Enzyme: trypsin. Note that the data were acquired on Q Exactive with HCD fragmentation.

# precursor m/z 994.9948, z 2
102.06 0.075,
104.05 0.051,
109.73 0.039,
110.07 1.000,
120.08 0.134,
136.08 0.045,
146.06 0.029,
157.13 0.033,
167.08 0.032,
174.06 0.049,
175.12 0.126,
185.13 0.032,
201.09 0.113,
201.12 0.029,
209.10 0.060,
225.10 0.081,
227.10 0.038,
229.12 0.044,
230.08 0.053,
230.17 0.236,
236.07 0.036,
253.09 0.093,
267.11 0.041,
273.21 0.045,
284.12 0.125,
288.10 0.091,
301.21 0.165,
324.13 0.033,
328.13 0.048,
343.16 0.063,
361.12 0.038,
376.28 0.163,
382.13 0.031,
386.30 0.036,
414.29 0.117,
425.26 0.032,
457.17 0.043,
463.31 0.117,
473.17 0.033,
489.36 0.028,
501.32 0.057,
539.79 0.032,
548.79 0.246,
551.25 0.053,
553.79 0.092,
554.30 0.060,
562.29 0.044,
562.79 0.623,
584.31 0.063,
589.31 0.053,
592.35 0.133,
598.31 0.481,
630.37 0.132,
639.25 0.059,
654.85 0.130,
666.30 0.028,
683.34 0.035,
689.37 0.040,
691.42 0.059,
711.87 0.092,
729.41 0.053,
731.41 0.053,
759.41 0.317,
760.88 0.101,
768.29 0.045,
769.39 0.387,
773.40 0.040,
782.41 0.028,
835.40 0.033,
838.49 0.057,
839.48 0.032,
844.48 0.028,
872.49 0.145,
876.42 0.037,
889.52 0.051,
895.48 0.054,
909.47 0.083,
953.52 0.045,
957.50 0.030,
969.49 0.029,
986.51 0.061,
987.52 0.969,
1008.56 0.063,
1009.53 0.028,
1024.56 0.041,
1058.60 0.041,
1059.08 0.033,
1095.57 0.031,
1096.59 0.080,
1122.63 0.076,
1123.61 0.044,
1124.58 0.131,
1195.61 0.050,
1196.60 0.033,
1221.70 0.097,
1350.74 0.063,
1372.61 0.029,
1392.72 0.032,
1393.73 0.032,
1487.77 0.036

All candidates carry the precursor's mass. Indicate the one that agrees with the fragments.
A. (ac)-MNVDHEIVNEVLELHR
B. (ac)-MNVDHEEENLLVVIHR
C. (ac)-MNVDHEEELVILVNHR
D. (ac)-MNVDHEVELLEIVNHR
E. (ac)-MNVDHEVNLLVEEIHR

It is E, (ac)-MNVDHEVNLLVEEIHR. Number of matched b and y ions: 11 for A, 8 for B, 7 for C, 8 for D and 14 for E.

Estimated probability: 98%
Fragment matches:
mz,ion
110.07,immonium H
175.12,y1
1221.70,y10
288.10,b2
1122.63,y9
102.06,immonium E
1008.56,y8
1350.74,y11
554.30,y4
639.25,b5
895.48,y7
104.05,immonium M
174.06,b1
768.29,b6
683.34,y5
425.26,y3
146.06,a1
782.41,y6
Probable second peptide in the scan: (tmt)-AISEELDHALNDMTSI (2+, m/z 994.50): b2 414.29, b3 501.32, b4 630.37, b5 759.41, b6 872.49, b7 987.52, b9 1195.61